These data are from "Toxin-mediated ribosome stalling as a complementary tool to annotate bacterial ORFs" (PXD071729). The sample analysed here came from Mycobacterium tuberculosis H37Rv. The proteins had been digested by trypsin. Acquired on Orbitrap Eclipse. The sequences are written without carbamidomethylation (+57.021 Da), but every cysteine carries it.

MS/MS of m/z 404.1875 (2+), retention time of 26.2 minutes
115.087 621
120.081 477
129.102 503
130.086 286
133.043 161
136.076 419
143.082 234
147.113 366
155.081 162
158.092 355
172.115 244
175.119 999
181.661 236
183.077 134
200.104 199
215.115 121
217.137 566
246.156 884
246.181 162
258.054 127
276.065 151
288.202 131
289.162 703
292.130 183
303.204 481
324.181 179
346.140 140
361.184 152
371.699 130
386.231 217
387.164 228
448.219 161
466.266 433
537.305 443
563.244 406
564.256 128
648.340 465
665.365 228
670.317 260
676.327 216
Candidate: MLDSDAR (99%)
Monoisotopic mass: 806.3593 Da
Backbone bonds with an ion: 6 of 6
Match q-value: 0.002
Measured neutral mass: 806.360 Da
Residues whose order the peaks leave open: none
What each peak is: 158.09: y1-NH3+, 175.12: y1+, 217.14: a2+, 246.16: y2+, 361.18: y3+, 448.22: y4+, 563.24: y5+, 676.33: y6+
Likely interfering peptide: AAQAYGVK, 2+, precursor 404.22. Ions: 143.08: b2+, 147.11: y1+, 246.18: y2+, 303.20: y3+, 466.27: y4+, 537.31: y5+, 665.37: y6+